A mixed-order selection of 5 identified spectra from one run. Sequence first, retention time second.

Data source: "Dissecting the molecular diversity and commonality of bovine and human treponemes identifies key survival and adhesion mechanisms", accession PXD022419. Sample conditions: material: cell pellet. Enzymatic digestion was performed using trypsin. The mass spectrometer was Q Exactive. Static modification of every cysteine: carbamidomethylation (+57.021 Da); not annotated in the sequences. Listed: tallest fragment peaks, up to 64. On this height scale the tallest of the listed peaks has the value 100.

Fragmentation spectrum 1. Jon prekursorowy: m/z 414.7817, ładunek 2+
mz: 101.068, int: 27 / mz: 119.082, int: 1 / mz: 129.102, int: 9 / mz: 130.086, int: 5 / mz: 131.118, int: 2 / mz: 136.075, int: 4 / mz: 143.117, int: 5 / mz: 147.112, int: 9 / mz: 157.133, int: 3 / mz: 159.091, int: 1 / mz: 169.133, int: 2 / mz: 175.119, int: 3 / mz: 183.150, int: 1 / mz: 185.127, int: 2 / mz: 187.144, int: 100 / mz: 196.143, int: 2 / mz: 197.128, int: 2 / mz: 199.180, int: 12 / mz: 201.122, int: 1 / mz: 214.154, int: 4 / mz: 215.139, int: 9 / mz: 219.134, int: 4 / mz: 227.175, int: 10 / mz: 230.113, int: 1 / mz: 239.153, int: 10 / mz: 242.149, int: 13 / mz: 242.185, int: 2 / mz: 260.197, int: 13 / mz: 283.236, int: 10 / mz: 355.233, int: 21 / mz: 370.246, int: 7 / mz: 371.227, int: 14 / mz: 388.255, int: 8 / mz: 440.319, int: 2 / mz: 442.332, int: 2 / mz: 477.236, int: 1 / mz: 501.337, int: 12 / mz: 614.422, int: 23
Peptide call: TIILQLK (confidence 0.99)
Labelled peaks:
129.102	y1-H2O
130.086	y1-NH3
147.112	y1
187.144	a2
197.128	b2-H2O
199.180	internal-II-CO
214.154	internal-LQ-CO
215.139	b2
227.175	internal-II
242.149	internal-LQ
242.185	y2-H2O
260.197	y2
355.233	internal-ILQ
370.246	y3-H2O
371.227	y3-NH3
388.255	y3
501.337	y4
614.422	y5
tR = 50.0 min

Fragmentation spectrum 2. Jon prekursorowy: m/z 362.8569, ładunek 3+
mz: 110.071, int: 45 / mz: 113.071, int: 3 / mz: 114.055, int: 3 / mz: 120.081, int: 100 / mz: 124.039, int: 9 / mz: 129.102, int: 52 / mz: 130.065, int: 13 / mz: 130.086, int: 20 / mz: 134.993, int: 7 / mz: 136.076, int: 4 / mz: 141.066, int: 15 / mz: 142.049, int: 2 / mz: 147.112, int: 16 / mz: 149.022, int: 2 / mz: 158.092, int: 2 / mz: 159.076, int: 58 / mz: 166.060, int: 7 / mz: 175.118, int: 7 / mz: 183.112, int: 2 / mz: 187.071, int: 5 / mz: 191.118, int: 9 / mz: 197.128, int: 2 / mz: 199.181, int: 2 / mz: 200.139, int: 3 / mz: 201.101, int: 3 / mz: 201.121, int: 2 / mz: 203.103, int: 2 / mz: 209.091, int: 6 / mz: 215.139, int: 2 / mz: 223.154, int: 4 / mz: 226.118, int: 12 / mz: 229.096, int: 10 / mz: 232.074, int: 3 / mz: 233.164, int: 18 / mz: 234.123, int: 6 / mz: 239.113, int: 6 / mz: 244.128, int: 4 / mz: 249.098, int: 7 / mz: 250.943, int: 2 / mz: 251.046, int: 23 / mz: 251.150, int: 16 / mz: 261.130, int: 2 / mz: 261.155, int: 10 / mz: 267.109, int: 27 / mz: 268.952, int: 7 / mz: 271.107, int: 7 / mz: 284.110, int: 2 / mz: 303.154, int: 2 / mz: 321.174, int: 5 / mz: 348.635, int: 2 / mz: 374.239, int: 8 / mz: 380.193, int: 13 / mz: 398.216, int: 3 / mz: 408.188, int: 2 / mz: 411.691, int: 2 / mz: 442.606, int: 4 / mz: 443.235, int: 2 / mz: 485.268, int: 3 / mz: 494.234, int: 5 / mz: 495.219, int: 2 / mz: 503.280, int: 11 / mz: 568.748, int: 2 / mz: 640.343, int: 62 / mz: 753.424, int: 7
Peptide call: DAFIHELNK (confidence 0.99)
Labelled peaks:
110.071	imm(H)
120.081	imm(F)
129.102	y1-H2O
130.086	y1-NH3
147.112	y1
159.076	a2
187.071	b2
223.154	internal-IH-CO
239.113	internal-HE-CO
244.128	y2-NH3
249.098	internal-HE-H2O
251.150	internal-IH
261.155	y2
267.109	internal-HE
374.239	y3
380.193	internal-IHE
398.216	internal-FIH
485.268	y4-H2O
494.234	internal-HELN
503.280	y4
640.343	y5
753.424	y6
tR = 39.8 min

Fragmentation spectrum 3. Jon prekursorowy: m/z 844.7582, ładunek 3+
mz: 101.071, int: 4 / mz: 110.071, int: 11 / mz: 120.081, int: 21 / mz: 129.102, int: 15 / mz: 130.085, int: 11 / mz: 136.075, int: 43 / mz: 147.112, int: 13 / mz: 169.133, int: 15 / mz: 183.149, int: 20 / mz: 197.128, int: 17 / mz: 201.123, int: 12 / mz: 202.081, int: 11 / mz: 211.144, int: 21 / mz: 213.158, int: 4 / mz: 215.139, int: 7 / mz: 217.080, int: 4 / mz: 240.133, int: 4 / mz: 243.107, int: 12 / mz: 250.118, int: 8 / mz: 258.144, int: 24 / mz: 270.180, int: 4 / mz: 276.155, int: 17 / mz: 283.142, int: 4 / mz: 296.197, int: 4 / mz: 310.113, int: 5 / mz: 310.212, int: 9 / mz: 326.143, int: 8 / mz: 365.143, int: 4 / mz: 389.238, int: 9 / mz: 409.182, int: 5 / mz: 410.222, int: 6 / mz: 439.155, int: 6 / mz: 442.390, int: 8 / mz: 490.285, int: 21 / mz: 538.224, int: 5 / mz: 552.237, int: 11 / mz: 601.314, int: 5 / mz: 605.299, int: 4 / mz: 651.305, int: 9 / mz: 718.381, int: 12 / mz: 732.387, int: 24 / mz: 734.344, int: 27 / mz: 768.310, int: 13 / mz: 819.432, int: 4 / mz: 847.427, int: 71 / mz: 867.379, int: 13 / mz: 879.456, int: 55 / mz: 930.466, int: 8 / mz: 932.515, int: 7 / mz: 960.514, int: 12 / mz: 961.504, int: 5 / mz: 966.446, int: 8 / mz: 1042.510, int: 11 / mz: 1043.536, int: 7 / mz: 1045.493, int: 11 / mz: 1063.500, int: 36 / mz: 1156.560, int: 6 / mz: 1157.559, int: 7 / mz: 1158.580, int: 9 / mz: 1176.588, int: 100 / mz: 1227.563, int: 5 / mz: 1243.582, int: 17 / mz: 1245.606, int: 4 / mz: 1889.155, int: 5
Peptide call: LPVVGHDEITDLSNYFNQTIEK (confidence 0.99)
Labelled peaks:
101.071	imm(Q)
110.071	imm(H)
120.081	imm(F)
129.102	y1-H2O
130.085	y1-NH3
136.075	imm(Y)
147.112	y1
169.133	internal-PV-CO
183.149	a2
197.128	internal-PV
201.123	internal-LS
202.081	internal-SN
211.144	b2
215.139	internal-IT
217.080	internal-TD
243.107	internal-NQ
258.144	y2-H2O
276.155	y2
296.197	internal-PVV
310.113	internal-GHD
310.212	b3
365.143	internal-SNY
389.238	y3
409.182	internal-VGHD
439.155	internal-GHDE
490.285	y4
601.314	y5-NH3
605.299	internal-PVVGHD
718.381	b7
732.387	y6
819.432	a8
847.427	b8
879.456	y7
932.515	a9
960.514	b9
1042.510	y8
1156.560	y9
1157.559	y9 M+1
1158.580	b11-H2O
1176.588	b11
1243.582	y10
tR = 72.0 min

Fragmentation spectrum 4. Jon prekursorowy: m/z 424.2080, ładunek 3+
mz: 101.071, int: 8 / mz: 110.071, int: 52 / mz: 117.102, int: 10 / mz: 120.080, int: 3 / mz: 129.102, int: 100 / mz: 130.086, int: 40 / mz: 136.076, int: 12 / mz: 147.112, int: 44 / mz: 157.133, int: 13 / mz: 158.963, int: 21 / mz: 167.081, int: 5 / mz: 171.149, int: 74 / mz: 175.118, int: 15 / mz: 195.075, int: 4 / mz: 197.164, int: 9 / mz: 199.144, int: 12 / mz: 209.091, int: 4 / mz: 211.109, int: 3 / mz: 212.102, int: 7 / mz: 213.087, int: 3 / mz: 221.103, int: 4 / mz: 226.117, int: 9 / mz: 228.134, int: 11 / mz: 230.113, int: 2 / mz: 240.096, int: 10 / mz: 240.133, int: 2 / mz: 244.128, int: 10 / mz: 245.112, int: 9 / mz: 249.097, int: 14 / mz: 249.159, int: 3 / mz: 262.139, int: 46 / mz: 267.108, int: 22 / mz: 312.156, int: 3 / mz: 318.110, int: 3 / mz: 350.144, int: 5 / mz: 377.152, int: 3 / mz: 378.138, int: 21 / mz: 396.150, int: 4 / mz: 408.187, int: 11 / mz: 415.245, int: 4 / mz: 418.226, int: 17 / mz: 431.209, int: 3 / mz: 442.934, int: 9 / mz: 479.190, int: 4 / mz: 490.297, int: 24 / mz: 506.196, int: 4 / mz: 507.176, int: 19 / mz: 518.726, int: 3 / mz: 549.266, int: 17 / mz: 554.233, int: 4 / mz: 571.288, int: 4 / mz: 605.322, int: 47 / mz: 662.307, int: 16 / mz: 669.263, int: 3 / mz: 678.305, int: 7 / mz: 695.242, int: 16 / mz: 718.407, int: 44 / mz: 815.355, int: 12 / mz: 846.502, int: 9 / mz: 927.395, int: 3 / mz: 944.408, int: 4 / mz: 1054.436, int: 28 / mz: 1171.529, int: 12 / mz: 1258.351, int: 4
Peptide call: VVQEHEMGVDK (confidence 0.99)
Labelled peaks:
101.071	imm(Q)
110.071	imm(H)
129.102	y1-H2O
130.086	y1-NH3
147.112	y1
171.149	a2
199.144	b2
244.128	y2-H2O
245.112	y2-NH3
262.139	y2
318.110	internal-EMG
378.138	internal-EHE-H2O
396.150	internal-EHE
408.187	y7++
418.226	y4
549.266	y5
554.233	b10-NH3++
678.305	y6
815.355	y7
927.395	y8-NH3
944.408	y8
1171.529	y10
tR = 23.7 min

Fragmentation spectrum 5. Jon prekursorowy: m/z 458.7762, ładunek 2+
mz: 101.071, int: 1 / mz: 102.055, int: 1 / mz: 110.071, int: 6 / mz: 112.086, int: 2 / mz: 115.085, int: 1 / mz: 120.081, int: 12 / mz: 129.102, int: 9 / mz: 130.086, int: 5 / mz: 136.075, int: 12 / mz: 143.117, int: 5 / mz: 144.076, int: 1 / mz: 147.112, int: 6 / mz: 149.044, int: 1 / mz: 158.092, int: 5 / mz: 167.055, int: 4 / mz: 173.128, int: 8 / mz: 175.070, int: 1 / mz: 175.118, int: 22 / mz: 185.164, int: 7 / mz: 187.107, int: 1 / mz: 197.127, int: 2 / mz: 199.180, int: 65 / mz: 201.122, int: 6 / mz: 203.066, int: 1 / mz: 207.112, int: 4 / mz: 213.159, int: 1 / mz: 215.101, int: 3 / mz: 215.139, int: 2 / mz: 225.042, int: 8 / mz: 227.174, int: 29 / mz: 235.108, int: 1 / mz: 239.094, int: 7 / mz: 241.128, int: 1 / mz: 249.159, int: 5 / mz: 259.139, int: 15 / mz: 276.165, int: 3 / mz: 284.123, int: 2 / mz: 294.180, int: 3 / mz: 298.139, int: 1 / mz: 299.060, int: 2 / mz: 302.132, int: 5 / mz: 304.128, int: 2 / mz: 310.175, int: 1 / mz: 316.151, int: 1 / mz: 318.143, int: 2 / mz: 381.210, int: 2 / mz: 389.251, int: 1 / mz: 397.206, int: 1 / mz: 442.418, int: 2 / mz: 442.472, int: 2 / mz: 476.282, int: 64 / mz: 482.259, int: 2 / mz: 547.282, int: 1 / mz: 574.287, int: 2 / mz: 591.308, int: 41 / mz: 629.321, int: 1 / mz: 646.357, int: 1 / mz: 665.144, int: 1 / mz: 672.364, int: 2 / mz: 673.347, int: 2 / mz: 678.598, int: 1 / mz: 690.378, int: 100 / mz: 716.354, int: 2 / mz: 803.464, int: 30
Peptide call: ILVDSITR (confidence 0.99)
Labelled peaks:
112.086	imm(R-NH3)
158.092	y1-NH3
173.128	internal-SI-CO
175.070	internal-DS-CO
175.118	y1
185.164	internal-LV-CO
187.107	internal-VD-CO
197.127	internal-IT-H2O
199.180	a2
201.122	internal-SI
203.066	internal-DS
213.159	internal-LV
215.101	internal-VD
215.139	internal-IT
227.174	b2
259.139	y2-NH3
276.165	y2
284.123	internal-VDS-H2O
298.139	internal-DSI-H2O
302.132	internal-VDS
316.151	internal-DSI
389.251	y3
476.282	y4
574.287	y5-NH3
591.308	y5
672.364	y6-H2O
673.347	y6-NH3
690.378	y6
803.464	y7
tR = 43.9 min